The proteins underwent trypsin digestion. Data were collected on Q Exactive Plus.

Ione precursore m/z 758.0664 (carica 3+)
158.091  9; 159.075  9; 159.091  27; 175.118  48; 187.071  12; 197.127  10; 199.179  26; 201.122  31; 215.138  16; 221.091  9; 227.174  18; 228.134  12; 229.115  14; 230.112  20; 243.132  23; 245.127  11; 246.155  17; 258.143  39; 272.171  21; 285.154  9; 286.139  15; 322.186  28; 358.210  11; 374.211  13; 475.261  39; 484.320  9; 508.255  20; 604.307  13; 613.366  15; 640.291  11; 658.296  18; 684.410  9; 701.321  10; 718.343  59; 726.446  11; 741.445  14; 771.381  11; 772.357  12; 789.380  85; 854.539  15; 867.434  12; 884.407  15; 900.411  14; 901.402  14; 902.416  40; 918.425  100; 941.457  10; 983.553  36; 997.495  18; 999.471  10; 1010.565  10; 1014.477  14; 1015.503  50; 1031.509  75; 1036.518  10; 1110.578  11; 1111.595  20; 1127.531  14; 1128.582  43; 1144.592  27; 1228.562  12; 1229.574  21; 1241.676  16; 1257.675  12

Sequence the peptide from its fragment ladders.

Charge 3+ and m/z 758.0664 put the neutral mass of the precursor at 2271.177 Da.

From the C-terminus, the y series, with water plus one proton (19.018) as its origin:
y1 175.118: +156.100 = R
y2 246.155: +71.037 = A
y3 374.211: +128.056 = Q
y4 475.261: +101.050 = T
y5 604.307: +129.046 = E
y6 718.343: +114.036 = N
y7 789.380: +71.037 = A
y8 918.425: +129.045 = E
y9 1031.509: +113.084 = L/I
y10 1144.592: +113.083 = L/I
y11 1257.675: +113.083 = L/I
Whole peptide (MH+) minus the last y ion: 1014.51 = an unassigned stretch

b series, N-terminal end first, starting from the mass of a proton (1.007):
b? 187.071: +186.064 = a mass that would fit W, or A + D, or E + G
b? 658.296: +471.225 = an unassigned stretch
b? 902.416: +244.120 = a mass that would fit F + P, or L/I + M
b? 1015.503: +113.087 = L/I
b? 1128.582: +113.079 = L/I
b? 1241.676: +113.094 = L/I

Reading, N- to C-terminus: [gap 186.064][gap 471.225][gap 244.120]LLLLEANETQAR (unresolved stretches are given as masses). L stands for leucine or isoleucine, which have the same mass.

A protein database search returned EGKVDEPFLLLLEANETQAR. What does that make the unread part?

Gap 186.064 -> EG (186.064)
Gap 471.225 -> KVDE (471.233)
Gap 244.120 -> PF (244.121)
Its calculated mass is 2271.175 Da, and the precursor gives 2271.177.

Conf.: firm, 99%
Labelled peaks: 158.091 = y1-NH3; 159.075 = a2; 175.118 = y1; 187.071 = b2; 199.179 = int LL-CO; 215.138 = int LE-CO; 227.174 = int LL; 230.112 = int TQ; 243.132 = int LE; 245.127 = int PF; 246.155 = y2; 358.210 = int PFL; 374.211 = y3; 475.261 = y4; 508.255 = b9^2; 604.307 = y5; 640.291 = b6-H2O; 658.296 = b6; 701.321 = y6-NH3; 718.343 = y6; 771.381 = y7-H2O; 772.357 = y7-NH3; 789.380 = y7; 884.407 = b8-H2O; 900.411 = y8-H2O; 901.402 = y8-NH3; 902.416 = b8; 918.425 = y8; 997.495 = b9-H2O; 1014.477 = y9-NH3; 1015.503 = b9; 1031.509 = y9; 1110.578 = b10-H2O; 1128.582 = b10; 1144.592 = y10; 1241.676 = b11; 1257.675 = y11